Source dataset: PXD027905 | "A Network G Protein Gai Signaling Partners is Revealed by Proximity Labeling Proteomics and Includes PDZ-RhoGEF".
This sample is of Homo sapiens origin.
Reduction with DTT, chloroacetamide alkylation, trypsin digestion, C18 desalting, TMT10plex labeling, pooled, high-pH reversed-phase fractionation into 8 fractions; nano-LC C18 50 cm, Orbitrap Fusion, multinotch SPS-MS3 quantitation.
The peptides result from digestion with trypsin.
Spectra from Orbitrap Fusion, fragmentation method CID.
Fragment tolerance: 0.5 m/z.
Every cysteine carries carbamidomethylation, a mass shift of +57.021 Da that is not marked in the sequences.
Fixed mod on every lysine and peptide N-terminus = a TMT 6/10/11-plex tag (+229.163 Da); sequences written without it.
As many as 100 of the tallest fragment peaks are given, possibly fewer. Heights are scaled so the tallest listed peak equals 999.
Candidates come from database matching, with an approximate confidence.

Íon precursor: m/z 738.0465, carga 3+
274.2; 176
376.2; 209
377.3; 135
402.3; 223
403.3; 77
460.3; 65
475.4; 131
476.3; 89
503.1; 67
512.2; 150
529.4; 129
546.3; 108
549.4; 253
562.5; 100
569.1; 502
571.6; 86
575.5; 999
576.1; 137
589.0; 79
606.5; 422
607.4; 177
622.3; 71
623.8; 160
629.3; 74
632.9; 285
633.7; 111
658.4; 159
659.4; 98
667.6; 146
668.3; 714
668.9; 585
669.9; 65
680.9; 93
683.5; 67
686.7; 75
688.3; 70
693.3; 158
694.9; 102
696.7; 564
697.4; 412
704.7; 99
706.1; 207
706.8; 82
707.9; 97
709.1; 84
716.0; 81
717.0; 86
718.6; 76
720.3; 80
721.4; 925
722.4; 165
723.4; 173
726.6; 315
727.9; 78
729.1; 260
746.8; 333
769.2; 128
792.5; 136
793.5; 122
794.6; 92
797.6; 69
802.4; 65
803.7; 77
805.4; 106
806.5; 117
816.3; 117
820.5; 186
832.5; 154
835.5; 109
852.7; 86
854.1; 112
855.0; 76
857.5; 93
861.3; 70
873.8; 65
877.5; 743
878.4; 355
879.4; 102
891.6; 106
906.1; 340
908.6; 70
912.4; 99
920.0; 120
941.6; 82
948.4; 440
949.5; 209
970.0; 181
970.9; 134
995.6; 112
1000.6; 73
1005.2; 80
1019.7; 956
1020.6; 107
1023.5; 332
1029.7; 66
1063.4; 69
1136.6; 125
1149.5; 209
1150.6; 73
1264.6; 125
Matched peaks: 274.2 -> y2; 402.3 -> y3; 549.4 -> y4; 606.5 -> y5; 721.4 -> y6; 820.5 -> y7; 877.5 -> y8; 948.4 -> y9; 704.7 -> y12++; 529.4 -> b3; 658.4 -> b4; 805.4 -> b5; 1023.5 -> b6; 1136.6 -> b7; 1264.6 -> b8; 632.9 -> b8++; 668.3 -> b9++; 696.7 -> b10++; 746.8 -> b11++; 832.5 -> b13++; 906.1 -> b14++; 970.0 -> b15++; 1019.7 -> b16++; 802.4 -> y7-H2O; 995.6 -> a6; 403.3 -> y3 iso1; 607.4 -> y5 iso1; 722.4 -> y6 iso1; 878.4 -> y8 iso1; 949.5 -> y9 iso1
Interpretation: DALEFW(+31.99)LQAGVDGFQVR [fairly confident, 90%]
Mods: dioxidation on W6; Elemental formula: C98[13C]4H151N24[15N]O30; Calculated monoisotopic mass: 2211.1163 Da; Mass error: +0.6 ppm; Matched intensity: 49%; Bond coverage: 14 of 16; Precursor neutral mass: 2211.118 Da; Order not fixed by the main ion series: D1-L3